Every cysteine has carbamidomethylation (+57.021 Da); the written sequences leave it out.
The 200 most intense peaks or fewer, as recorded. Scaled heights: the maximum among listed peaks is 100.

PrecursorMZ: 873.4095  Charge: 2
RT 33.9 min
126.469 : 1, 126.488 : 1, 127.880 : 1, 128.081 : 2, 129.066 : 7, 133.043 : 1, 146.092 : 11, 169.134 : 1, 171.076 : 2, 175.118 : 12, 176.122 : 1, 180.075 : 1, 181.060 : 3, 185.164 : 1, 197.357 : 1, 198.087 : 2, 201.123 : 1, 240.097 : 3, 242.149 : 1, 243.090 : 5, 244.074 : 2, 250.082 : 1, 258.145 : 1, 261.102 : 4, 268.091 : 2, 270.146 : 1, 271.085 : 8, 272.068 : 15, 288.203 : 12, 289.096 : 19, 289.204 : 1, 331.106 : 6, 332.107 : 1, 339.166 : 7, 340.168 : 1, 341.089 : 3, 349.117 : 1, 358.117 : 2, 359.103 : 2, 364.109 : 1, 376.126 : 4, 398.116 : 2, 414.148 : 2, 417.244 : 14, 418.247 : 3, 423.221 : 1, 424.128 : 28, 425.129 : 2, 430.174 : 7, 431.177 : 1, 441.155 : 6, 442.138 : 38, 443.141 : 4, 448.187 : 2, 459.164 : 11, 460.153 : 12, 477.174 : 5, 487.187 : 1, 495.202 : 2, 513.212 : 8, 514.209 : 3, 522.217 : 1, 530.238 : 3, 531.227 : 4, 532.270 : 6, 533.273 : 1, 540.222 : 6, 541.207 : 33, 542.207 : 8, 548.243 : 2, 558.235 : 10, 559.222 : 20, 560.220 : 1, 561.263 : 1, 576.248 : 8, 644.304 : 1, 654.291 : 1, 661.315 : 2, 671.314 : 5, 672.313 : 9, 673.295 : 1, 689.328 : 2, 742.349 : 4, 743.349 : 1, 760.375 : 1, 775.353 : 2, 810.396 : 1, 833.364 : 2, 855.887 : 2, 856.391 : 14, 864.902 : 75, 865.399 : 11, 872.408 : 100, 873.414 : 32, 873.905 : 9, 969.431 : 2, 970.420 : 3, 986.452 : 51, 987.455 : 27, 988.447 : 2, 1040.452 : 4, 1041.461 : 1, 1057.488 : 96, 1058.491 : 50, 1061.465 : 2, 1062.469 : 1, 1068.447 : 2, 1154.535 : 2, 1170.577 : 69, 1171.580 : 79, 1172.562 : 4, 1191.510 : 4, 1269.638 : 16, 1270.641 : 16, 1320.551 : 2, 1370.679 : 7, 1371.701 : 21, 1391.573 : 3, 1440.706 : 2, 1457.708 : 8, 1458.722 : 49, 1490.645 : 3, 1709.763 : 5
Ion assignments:
1057.49	y9
1171.58	y10 M+1
864.90	p-17(2+)
1170.58	y10
986.45	y8
1058.49	y9 M+1
987.46	y8 M+1
559.22	b5-17
289.10	b2
1269.64	y11
1270.64	y11 M+1
272.07	b2-17
856.39	b8-18
417.24	y3
460.15	b4-17
175.12	y1
288.20	y2
865.40	p-17(2+) M+1
459.16	b4-18
558.24	b5-18
576.25	b5
271.09	b2-18
1457.71	y13
1370.68	y12
331.11	int CST-18
532.27	y4
671.31	b6-18
477.17	b4
376.13	b3
261.10	a2
1040.45	y9-17
742.35	b7-18
418.25	y3 M+1
661.32	y5
448.19	int CSTV
358.12	b3-18
969.43	y8-17
359.10	b3-17
775.35	y6
689.33	b6
1440.71	y13-17
533.27	y4 M+1
760.38	b7
133.04	imm. C(cam)
349.12	int CST
201.12	int TV
743.35	b7-18 M+1
289.20	y2 M+1
1041.46	y9-17 M+1
332.11	int CST-18 M+1
176.12	y1 M+1
Matches: {"QCSTVIANPNEDEIR": "99%"}
Molecular formula: C70H116N22O28S | Bonds covered: 12 of 14 | From protein: Calcium-transporting ATPase (SMACR_08979, A0A8S8ZCD4) | Location: 637-651 | Observed mass: 1744.804 Da

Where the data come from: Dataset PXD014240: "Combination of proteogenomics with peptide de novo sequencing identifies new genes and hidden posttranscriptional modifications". Organism(s): Sordaria macrospora. Mycelium ground in liquid nitrogen, buffer extraction, ethanol precipitation, trypsin or GluC digestion; fractionated peptides on Ultimate 3000 nanoLC with Q Exactive HF, or unfractionated on Orbitrap Fusion Lumos for label-free quantification and PRM; PEAKS searches. Sample conditions: strain: R19027 (wild type); genotype: wild type; genome: PRJNA391581; material: mycelium; time: 7 days; medium: BMM liquid medium; method: trypsin digestion, pH 8. Protease for the digest: trypsin.